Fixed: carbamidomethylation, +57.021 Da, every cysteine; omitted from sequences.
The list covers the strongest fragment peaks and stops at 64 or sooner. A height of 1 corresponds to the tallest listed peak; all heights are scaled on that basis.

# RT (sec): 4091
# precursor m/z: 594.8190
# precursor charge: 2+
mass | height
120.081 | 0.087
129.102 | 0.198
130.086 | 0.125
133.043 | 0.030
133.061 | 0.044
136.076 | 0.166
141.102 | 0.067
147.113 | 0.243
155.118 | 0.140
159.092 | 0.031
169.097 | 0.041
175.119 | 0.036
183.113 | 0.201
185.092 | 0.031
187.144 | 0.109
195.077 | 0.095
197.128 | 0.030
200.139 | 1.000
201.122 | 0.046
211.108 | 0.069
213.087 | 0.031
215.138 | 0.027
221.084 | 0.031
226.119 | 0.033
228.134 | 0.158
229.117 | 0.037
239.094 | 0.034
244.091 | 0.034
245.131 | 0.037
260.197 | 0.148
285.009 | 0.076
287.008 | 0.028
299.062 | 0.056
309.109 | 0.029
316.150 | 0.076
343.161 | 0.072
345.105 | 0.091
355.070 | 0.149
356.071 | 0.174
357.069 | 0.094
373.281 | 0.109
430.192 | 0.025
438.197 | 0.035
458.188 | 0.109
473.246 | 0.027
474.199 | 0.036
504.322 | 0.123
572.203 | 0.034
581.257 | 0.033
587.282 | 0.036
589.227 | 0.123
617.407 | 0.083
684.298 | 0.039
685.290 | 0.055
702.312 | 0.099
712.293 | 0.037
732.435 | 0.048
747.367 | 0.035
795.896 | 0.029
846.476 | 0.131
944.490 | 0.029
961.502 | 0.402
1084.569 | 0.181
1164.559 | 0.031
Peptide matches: {"NLDNDIMLIK": "50%", "NIDNDIMLIK": "50%"}
Measured neutral mass: 1187.623 Da
Explained peaks (top candidate): 200.139 (a2), 961.502 (y8), 147.113 (y1), 129.102 (y1-18), 228.134 (b2), 260.197 (y2), 846.476 (y7), 130.086 (y1-17), 504.322 (y4), 373.281 (y3), 458.188 (internal LDND), 345.105 (internal DND), 617.407 (y5), 343.161 (b3), 211.108 (b2-17), 732.435 (y6), 201.122 (internal LD-28), 245.131 (internal IM), 229.117 (internal LD), 474.199 (internal NDIM), 473.246 (internal DIML)

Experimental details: The sample was sourced from Dicentrarchus labrax. The sample: material: blood serum. Enzyme used for proteolysis: trypsin. The measurements were made on Orbitrap Exploris 480.